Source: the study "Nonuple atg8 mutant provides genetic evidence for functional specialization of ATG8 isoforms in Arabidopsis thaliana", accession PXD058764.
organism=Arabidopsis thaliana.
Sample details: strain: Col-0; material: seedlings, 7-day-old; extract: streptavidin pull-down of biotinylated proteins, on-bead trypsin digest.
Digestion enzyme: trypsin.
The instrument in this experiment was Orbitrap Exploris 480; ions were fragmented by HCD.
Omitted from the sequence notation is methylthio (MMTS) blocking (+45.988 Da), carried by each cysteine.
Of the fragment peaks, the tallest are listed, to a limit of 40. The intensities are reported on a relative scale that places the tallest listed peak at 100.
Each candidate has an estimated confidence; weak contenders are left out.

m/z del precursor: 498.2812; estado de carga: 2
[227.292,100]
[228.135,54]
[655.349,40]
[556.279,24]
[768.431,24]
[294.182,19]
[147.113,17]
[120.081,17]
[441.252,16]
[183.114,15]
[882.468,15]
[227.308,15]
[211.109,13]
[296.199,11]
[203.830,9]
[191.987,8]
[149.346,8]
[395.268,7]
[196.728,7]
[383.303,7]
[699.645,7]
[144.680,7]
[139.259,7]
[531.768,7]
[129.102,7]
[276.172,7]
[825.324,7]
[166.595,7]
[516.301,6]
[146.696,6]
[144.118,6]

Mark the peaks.
147.113 y1 +K; 294.182 y2 +F; 441.252 y3 +F; 556.279 y4 +D; 655.349 y5 +V; 768.431 y6 +I; 882.468 y7 +N; 228.135 b2 +LN; 129.102 y1-H2O; 276.172 y2-H2O; 211.109 b2-NH3; 120.081 Imm-F

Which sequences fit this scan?
LNIVDFFK - 99%